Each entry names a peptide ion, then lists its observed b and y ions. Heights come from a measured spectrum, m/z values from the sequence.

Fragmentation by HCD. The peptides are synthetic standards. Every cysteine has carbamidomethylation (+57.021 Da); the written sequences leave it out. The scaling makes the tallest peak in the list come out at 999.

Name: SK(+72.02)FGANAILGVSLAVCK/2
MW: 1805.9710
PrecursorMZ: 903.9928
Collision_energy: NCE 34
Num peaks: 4
147.113 589 y1
288.155 999 b2
435.224 385 b3
748.362 84 b7

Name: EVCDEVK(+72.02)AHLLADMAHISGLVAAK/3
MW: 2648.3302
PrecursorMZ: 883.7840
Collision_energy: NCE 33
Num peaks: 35
147.113 469 y1
218.150 449 y2
229.118 343 b2
289.187 598 y3
388.255 266 y4
448.272 414 y9++
483.790 71 y10++
501.340 63 y5
549.310 137 y11++
558.361 220 y6
606.824 46 y12++
642.342 91 y13++
645.393 999 y7
698.884 138 y14++
755.427 183 y15++
758.477 615 y8
823.956 414 y16++
859.475 345 y17++
895.536 485 y9
959.533 524 y18++
966.573 279 y10
1009.067 210 y19++
1046.495 130 b18++
1073.588 137 y20++
1075.006 26 b19++
1097.614 186 y11
1131.102 226 y21++
1131.548 135 b20++
1211.117 43 y22++
1212.641 461 y12
1283.678 407 y13
1396.762 413 y14
1509.846 203 y15
1646.905 77 y16
1717.942 82 y17

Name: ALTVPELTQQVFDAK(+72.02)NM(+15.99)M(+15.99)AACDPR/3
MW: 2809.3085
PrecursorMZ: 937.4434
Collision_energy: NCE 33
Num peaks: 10
175.119 55 y1
185.128 122 b2
272.172 999 y2
286.176 210 b3
385.245 19 b4
387.199 24 y3
953.530 5 b9
1081.589 13 b10
1180.657 7 b11
1270.079 6 b22++

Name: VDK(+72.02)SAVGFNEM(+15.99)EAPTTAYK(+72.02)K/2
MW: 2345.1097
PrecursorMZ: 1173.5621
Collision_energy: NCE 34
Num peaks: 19
147.113 54 y1
215.103 36 b2
347.229 419 y2
415.219 326 b3
502.251 59 b4
510.292 316 y3
573.288 178 b5
581.329 232 y4
672.356 43 b6
682.377 188 y5
783.425 55 y6
880.477 999 y7
951.515 300 y8
1080.557 63 y9
1227.593 76 y10
1356.635 39 y11
1470.678 63 y12
1617.746 42 y13
1674.768 109 y14

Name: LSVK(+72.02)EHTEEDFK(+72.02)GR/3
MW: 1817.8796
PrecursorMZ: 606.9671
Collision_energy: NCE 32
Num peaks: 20
175.119 641 y1
201.123 400 b2
232.140 166 y2
290.166 104 y4++
300.192 109 b3
432.257 156 y3
434.232 40 b7++
595.775 196 y9++
660.297 23 y10++
694.352 199 y5
760.355 634 y11++
766.409 22 b6
809.889 741 y12++
823.394 242 y6
853.405 999 y13++
952.437 129 y7
1053.485 185 y8
1125.542 13 b9
1190.544 229 y9
1319.586 67 y10

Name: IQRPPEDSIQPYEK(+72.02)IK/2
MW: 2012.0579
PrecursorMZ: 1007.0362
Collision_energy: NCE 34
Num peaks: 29
147.113 139 y1
242.150 59 b2
260.197 155 y2
398.251 355 b3
460.313 311 y3
462.233 46 b8++
518.775 30 b9++
582.804 67 b10++
589.356 122 y4
631.330 35 b11++
712.862 34 b12++
721.399 64 b6
752.419 36 y5
777.383 59 b13++
808.414 76 y13++
836.426 415 b7
849.472 464 y6
877.441 86 b14++
923.458 117 b8
977.530 35 y7
1036.542 215 b9
1164.601 999 b10
1177.646 119 y9
1292.673 36 y10
1424.717 104 b12
1553.759 421 b13
1615.821 177 y13
1753.875 137 b14
1866.960 48 b15

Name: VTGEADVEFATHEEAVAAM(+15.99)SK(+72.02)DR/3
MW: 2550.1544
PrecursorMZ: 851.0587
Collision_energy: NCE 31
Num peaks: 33
175.119 999 y1
201.123 724 b2
258.145 121 b3
290.146 50 y2
387.187 174 b4
458.225 10 b5
490.262 496 y3
573.251 61 b6
577.294 187 y4
647.801 33 y11++
672.320 19 b7
693.812 46 b13++
716.330 27 y12++
724.329 247 y5
795.367 343 y6
801.362 67 b8
843.386 20 b16++
875.907 125 y15++
914.423 9 b18++
940.428 118 y16++
965.472 71 y8
989.962 228 y17++
1036.509 87 y9
1047.476 190 y18++
1082.994 102 y19++
1147.516 175 y20++
1165.552 140 y10
1176.026 630 y21++
1226.550 236 y22++
1294.594 135 y11
1431.653 147 y12
1532.701 37 y13
1603.738 37 y14

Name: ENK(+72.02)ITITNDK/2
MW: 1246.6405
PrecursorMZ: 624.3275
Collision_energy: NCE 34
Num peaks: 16
147.113 101 y1
244.093 33 b2
262.140 155 y2
376.183 228 y3
444.209 333 b3
477.230 647 y4
502.785 14 y8++
557.293 11 b4
559.806 3 y9++
590.314 235 y5
658.341 20 b5
691.362 999 y6
804.446 468 y7
1004.562 122 y8
1101.542 20 b9
1118.605 7 y9

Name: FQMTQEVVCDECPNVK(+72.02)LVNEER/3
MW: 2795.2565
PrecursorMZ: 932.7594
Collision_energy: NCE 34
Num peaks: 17
175.119 411 y1
276.134 372 b2
304.162 211 y2
407.175 81 b3
433.204 117 y3
547.247 527 y4
635.344 173 y10++
636.281 66 b5
646.315 542 y5
759.400 606 y6
765.324 144 b6
864.392 259 b7
959.516 839 y7
963.460 79 b8
1058.584 261 y8
1172.627 165 y9
1269.680 999 y10